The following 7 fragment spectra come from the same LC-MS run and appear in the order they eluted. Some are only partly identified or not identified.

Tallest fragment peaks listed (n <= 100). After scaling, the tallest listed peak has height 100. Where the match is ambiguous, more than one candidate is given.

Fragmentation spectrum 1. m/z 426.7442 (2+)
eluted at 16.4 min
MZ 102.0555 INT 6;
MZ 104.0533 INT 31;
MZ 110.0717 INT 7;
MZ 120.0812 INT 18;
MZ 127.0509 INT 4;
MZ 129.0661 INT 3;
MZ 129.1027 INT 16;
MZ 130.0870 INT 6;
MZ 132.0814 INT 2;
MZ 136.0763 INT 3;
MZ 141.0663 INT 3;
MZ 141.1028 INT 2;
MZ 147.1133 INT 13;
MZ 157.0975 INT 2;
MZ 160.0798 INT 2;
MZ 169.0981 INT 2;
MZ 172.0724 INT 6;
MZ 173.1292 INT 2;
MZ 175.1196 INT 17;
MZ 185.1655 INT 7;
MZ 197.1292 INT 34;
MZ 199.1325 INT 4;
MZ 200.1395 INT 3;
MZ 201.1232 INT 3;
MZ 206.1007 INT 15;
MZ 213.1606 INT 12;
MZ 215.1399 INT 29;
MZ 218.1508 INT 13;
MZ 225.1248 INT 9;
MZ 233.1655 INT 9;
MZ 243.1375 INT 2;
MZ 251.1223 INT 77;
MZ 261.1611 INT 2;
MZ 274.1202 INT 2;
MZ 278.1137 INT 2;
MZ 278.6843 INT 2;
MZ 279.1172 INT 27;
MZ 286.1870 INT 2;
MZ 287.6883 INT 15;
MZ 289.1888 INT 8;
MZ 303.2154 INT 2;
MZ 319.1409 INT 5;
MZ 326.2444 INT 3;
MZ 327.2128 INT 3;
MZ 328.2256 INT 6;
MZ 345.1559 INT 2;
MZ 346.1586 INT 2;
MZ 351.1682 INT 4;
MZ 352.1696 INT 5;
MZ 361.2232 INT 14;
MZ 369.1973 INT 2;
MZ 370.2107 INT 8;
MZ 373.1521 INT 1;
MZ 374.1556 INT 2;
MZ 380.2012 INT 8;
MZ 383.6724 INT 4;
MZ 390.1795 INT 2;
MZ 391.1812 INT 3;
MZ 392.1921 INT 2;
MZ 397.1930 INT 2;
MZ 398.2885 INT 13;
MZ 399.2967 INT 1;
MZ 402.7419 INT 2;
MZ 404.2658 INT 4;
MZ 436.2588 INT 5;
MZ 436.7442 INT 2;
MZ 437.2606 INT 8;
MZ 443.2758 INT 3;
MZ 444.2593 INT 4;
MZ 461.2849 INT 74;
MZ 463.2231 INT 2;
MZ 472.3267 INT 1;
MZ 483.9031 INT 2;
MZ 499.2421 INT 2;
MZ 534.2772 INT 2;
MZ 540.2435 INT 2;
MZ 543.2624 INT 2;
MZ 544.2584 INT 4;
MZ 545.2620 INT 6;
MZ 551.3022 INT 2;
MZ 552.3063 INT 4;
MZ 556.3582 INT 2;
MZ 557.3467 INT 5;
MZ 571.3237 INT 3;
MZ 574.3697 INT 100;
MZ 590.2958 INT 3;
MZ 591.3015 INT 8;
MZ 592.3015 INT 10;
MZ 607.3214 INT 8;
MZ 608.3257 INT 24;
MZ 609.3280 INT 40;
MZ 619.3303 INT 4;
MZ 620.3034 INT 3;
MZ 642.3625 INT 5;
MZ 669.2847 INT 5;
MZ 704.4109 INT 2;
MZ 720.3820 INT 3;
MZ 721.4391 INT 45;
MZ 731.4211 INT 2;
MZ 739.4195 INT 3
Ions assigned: none
Likeliest peptide: unidentified

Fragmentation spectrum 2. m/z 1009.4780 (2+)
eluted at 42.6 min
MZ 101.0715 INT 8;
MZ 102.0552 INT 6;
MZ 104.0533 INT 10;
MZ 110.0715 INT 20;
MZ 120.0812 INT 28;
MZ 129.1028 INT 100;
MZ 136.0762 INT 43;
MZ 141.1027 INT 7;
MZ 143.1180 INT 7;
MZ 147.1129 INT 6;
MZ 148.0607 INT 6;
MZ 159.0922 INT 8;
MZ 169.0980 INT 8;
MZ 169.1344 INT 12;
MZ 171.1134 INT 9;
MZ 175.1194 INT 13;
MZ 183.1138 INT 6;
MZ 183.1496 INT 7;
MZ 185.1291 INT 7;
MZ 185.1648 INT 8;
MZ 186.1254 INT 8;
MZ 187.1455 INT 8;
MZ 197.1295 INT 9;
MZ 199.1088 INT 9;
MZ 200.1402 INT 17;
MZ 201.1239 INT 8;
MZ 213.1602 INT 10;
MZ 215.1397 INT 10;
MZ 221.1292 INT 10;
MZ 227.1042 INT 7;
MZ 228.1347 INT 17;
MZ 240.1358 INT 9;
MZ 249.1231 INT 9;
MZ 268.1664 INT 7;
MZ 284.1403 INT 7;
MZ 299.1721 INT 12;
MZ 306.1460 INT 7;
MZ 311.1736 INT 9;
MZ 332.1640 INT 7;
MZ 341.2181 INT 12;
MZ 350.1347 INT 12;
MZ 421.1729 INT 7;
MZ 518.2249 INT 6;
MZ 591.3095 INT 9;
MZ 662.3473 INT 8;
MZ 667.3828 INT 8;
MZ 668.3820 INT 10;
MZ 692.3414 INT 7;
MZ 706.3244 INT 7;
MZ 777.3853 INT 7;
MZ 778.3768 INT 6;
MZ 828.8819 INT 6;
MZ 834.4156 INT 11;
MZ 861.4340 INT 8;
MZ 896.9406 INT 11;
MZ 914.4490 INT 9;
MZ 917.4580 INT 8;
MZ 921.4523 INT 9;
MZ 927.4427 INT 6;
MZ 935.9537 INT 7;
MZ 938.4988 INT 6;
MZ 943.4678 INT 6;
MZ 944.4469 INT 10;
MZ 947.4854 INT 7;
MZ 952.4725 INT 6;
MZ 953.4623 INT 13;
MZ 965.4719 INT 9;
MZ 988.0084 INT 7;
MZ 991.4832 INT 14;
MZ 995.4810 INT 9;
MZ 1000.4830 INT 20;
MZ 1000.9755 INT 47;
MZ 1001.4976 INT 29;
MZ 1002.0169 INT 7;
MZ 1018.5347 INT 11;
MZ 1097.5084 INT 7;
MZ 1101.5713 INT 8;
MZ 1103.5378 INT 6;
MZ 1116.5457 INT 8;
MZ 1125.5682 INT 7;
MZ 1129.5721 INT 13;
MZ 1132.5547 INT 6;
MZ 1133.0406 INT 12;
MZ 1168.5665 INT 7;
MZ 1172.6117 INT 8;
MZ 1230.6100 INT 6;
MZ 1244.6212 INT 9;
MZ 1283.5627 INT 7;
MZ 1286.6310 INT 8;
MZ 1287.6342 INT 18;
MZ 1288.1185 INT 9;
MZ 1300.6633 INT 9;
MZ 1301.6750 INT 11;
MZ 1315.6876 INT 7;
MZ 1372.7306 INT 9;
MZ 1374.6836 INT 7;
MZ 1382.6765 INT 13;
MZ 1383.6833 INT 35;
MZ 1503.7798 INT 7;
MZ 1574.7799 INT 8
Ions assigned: none
Likeliest peptide: unassigned

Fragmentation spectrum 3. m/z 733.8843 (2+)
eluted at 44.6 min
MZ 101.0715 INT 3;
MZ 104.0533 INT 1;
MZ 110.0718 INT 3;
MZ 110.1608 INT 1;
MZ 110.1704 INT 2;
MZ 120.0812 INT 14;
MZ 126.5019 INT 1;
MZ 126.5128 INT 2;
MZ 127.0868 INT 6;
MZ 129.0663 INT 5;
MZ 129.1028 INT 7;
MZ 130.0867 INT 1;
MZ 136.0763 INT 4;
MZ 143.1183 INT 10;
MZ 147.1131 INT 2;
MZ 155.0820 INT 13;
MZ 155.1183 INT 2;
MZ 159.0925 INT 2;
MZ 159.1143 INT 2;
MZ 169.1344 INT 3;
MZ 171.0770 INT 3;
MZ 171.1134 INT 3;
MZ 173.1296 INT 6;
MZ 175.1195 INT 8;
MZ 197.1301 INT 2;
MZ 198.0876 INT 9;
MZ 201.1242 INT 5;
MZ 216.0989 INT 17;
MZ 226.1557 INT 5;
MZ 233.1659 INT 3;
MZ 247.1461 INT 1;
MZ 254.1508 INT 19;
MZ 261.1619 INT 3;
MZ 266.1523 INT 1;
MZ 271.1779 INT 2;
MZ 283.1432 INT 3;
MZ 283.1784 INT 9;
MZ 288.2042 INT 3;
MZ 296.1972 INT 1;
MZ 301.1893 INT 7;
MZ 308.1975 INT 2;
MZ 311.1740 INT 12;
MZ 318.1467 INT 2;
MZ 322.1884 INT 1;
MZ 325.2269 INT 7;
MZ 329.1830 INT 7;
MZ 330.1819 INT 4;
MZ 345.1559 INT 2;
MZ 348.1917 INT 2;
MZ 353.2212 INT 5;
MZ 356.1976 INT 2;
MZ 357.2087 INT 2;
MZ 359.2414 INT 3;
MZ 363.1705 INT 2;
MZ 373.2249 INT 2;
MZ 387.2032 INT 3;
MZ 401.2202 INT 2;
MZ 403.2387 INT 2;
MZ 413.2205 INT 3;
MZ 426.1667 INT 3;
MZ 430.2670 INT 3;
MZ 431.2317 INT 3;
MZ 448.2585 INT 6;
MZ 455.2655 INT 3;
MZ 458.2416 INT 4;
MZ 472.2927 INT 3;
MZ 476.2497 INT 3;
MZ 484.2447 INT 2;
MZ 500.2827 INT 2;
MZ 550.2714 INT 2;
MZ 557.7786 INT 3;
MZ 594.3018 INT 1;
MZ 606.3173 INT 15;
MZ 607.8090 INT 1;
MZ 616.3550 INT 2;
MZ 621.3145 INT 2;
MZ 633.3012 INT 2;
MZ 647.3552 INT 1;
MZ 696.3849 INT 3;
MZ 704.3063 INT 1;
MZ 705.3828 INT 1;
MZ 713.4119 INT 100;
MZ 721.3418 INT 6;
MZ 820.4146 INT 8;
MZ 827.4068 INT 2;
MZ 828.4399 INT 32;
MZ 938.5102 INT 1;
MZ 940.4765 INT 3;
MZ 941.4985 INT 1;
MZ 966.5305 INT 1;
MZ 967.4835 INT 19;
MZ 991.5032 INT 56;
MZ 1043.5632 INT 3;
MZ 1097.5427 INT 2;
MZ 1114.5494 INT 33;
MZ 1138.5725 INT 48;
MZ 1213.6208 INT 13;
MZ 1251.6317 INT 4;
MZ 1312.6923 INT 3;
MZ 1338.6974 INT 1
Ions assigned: 175.1195 -> y1 +R; 322.1884 -> y2 +F; 606.3173 -> y4 +HF; 721.3418 -> y5 +D; 820.4146 -> y6 +V; 967.4835 -> y7 +F; 484.2447 -> y7²⁺; 1114.5494 -> y8 +F; 557.7786 -> y8²⁺; 1213.6208 -> y9 +V; 1312.6923 -> y10 +V; 155.0820 -> b2 +GP; 254.1508 -> b3 +V; 353.2212 -> b4 +V; 647.3552 -> b6 +FF; 127.0868 -> a2; 226.1557 -> a3; 325.2269 -> a4; 296.1972 -> int(PVV); 110.0718 -> immonium H; 120.0812 -> immonium F
Likeliest peptide: GPVVFFVDHFFR
Reliability: firm
Runners-up: -
Theoretical neutral mass: 1465.7507 Da
Protein: Alcohol dehydrogenase, iron-containing (DVU_0353, Q72F61)
Residues: 33-44
Organism: Nitratidesulfovibrio vulgaris
Likely co-fragmented peptide: GASLFYDPWAALR, charge 2, m/z 733.87; its peaks: 129.0663 -> b2; 216.0989 -> b3; 288.2042 -> y2; 329.1830 -> b4; 359.2414 -> y3; 476.2497 -> b5; 616.3550 -> y5; 713.4119 -> y6; 828.4399 -> y7; 991.5032 -> y8; 1138.5725 -> y9; 1338.6974 -> y11

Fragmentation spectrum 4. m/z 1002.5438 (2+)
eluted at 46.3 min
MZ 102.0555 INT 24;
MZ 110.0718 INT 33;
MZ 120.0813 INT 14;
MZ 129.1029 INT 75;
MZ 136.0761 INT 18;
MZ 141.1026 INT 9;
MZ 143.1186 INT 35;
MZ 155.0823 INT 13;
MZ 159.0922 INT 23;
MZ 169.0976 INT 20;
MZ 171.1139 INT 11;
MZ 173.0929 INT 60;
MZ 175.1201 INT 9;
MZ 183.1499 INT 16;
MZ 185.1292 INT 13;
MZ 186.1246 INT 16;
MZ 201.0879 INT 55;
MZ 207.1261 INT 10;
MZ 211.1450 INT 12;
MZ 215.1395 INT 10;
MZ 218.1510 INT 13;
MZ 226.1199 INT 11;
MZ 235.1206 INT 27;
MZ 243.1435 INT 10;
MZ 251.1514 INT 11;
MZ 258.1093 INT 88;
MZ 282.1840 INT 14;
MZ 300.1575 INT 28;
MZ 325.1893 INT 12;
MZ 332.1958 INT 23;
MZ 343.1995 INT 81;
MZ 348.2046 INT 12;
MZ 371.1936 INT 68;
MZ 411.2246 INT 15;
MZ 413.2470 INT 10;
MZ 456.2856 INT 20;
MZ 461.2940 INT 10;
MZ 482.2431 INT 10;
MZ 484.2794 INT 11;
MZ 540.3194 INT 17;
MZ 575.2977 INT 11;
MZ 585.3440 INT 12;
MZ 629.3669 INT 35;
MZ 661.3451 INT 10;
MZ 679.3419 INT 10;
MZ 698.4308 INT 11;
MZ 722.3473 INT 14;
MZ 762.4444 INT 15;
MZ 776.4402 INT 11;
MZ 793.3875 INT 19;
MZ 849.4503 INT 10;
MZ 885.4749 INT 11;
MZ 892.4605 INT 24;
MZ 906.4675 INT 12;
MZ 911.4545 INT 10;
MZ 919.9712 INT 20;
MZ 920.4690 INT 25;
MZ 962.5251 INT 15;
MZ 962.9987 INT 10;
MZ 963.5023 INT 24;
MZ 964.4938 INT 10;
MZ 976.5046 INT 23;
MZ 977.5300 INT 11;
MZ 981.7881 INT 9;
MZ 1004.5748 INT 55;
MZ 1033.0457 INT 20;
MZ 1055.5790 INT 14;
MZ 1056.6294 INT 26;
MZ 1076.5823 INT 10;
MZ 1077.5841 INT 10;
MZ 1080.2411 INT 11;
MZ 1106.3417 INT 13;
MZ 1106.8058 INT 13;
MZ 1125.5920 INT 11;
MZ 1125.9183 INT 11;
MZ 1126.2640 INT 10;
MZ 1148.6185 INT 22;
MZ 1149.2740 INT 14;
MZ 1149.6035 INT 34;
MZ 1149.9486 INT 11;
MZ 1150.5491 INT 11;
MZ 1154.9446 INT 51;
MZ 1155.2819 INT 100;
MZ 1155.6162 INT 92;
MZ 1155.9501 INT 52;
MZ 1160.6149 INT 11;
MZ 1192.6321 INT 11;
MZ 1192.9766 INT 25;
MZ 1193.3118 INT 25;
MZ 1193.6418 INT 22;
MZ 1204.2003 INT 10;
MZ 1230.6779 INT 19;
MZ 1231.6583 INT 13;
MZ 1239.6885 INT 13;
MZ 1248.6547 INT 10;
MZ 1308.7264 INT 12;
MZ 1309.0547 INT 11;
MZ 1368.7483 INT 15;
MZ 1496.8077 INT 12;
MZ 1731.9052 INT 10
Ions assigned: none
Likeliest peptide: unknown

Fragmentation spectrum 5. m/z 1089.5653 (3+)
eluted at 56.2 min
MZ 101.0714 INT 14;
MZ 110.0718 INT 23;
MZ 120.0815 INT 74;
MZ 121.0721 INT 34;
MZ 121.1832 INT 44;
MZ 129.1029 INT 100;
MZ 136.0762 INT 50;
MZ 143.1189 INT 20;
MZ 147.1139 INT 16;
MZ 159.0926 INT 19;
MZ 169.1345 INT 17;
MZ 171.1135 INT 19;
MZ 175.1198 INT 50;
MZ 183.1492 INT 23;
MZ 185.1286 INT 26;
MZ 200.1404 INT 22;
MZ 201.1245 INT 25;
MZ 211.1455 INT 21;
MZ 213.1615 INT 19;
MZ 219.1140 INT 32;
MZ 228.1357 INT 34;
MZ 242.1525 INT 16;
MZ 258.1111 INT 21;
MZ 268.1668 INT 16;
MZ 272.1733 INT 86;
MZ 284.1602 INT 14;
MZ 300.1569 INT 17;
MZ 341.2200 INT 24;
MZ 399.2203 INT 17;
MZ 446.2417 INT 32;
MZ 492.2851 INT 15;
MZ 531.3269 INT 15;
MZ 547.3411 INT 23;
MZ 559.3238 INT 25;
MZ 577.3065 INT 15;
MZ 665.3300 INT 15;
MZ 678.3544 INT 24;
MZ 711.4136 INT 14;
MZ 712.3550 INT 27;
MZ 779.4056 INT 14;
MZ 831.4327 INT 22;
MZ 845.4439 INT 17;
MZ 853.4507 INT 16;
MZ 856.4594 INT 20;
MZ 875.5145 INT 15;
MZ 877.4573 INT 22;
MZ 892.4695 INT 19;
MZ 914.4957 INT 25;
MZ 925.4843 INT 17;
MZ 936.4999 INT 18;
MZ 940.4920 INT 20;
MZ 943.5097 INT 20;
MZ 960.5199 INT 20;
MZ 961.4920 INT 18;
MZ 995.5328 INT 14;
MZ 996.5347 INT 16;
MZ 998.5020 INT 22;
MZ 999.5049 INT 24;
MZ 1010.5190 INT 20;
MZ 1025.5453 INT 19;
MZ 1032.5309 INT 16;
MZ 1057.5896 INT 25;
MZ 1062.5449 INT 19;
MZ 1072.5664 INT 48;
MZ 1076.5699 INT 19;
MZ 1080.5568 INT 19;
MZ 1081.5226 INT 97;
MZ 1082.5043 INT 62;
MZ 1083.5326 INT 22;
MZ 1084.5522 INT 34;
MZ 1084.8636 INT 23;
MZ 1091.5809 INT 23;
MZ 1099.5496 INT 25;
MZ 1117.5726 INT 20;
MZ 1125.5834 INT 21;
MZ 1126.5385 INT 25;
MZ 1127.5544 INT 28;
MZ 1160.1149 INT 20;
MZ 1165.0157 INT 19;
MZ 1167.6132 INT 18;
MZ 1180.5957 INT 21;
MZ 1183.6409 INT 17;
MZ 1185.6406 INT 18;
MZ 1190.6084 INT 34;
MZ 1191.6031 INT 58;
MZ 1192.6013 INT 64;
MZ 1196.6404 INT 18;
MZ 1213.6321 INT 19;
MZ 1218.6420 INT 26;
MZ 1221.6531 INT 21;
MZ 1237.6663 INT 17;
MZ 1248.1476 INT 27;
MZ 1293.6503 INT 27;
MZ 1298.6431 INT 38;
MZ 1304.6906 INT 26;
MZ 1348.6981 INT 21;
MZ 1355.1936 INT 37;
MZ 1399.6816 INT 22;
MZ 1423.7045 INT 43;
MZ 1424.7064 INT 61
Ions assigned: 175.1198 -> y1 +R; 1126.5385 -> y10; 1423.7045 -> y13 +PSI; 712.3550 -> y13²⁺; 998.5020 -> y19²⁺; 1190.6084 -> y23²⁺; 219.1140 -> b2 +AF; 446.2417 -> b4 +IN; 559.3238 -> b5 +I; 1183.6409 -> b11-NH3; 101.0714 -> immonium Q; 110.0718 -> immonium H; 120.0815 -> immonium F; 1424.7064 -> y13 iso1
Likeliest peptide: AFINILTNAIEALEGTATPSINVQASHDAER
Reliability: fair
Runners-up: -

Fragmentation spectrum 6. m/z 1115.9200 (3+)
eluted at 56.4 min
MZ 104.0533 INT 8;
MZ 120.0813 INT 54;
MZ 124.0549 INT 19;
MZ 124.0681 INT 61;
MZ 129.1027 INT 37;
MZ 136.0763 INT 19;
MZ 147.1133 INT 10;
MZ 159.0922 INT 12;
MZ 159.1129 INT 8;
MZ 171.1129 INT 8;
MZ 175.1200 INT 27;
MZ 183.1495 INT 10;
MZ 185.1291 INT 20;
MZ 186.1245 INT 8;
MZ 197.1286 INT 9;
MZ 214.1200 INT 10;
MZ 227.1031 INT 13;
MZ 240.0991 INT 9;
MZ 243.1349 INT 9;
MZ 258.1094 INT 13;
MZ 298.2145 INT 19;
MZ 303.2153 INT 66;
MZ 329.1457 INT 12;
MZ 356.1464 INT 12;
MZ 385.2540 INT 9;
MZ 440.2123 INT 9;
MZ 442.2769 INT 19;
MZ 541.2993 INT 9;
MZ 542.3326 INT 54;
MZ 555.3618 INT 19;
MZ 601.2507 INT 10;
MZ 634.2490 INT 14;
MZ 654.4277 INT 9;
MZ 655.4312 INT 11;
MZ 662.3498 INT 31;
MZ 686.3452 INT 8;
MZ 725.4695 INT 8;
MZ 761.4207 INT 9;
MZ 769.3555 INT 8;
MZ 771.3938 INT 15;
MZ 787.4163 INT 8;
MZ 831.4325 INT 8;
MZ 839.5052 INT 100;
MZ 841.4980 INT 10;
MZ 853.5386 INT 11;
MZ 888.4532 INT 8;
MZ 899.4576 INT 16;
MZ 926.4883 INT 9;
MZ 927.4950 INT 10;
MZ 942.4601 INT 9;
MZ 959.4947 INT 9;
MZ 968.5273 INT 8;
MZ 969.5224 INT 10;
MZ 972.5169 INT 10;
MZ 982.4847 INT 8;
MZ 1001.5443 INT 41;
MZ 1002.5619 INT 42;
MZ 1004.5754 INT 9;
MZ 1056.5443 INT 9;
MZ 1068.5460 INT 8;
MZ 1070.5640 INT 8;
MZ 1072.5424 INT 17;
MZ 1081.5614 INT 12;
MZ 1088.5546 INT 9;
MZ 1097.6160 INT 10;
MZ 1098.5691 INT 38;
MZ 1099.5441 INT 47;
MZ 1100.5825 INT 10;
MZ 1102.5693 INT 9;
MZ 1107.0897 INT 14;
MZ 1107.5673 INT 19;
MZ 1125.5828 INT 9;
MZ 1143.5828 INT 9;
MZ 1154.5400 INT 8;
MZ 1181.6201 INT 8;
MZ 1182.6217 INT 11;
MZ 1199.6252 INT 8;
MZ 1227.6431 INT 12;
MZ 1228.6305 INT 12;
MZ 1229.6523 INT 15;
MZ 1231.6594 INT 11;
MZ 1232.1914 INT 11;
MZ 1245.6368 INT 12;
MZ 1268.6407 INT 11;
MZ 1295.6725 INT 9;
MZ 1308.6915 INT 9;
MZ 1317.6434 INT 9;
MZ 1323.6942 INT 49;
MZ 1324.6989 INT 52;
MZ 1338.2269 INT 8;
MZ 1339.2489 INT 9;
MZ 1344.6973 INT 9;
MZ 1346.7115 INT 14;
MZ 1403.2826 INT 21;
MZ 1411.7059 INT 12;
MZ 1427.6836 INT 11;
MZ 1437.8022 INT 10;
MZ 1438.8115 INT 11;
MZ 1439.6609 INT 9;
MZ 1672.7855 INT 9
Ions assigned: 147.1133 -> y1 +K; 542.3326 -> y5; 839.5052 -> y8 +PSI; 1002.5619 -> y9 +Y; 1344.6973 -> y12 +DNL; 258.1094 -> b2 +EQ; 899.4576 -> b9; 1099.5441 -> b11 +TV; 129.1027 -> y1-H2O; 1097.6160 -> y10-H2O; 240.0991 -> b2-H2O; 440.2123 -> b4-H2O; 982.4847 -> b10-H2O; 1081.5614 -> b11-H2O; 329.1457 -> int(EAAG); 120.0813 -> immonium F; 136.0763 -> immonium Y
Likeliest peptide: EQLSEAAGLTVEFIAALEEDNLYPSIGPLQK
Reliability: good
Runners-up: -
Theoretical neutral mass: 3344.7028 Da
Protein: DNA-binding protein (DVU_3066, Q726P0)
Residues: 22-52
Organism: Nitratidesulfovibrio vulgaris

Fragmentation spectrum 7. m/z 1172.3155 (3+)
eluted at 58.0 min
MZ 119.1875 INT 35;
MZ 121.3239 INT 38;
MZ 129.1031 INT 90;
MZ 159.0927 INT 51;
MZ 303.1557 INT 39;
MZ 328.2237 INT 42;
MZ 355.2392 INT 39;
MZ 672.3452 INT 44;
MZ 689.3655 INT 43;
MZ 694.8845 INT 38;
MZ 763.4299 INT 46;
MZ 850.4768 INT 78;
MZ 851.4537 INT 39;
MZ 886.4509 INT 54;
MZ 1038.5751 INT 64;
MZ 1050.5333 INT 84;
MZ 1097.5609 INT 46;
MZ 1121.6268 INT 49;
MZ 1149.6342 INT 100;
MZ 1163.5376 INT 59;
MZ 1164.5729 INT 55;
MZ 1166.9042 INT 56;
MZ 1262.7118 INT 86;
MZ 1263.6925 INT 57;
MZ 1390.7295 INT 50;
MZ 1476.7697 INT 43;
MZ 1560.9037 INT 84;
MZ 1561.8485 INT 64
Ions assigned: none
Likeliest peptide: unassigned

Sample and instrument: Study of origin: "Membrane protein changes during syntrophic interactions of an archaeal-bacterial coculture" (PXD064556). Organisms in this study: Nitratidesulfovibrio vulgaris str. Hildenborough and Methanococcus maripaludis S2. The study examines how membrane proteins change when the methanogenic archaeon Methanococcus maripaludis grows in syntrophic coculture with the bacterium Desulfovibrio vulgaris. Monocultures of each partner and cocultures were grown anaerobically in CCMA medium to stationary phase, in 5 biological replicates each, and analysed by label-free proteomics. Recorded for this sample: material: whole cells; medium: CCMA medium, anaerobic, 37 °C; time: stationary phase. Proteolysis was carried out with trypsin. Fragmentation: HCD; instrument: Orbitrap Exploris 480.